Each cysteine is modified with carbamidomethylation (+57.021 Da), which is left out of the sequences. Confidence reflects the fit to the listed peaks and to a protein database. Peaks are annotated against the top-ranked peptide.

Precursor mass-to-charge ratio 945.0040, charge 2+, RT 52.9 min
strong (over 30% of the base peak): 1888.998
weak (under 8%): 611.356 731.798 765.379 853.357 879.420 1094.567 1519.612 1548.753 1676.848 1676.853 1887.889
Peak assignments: 765.379 -> y7, 879.420 -> y8, 1548.753 -> y15, 1676.853 -> y16, 1888.998 -> precursor
Suggested sequence: LVKPGDSVTLNSGLTEMK (prob. 60%)
Precursor neutral mass: 1887.993 Da

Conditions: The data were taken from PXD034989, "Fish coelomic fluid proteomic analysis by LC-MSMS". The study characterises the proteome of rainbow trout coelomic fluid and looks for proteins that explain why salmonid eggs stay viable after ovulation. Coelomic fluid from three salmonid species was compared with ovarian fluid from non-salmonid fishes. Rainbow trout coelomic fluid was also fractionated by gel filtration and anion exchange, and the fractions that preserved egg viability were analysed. The digest was prepared with trypsin. The peptides were measured on timsTOF Pro.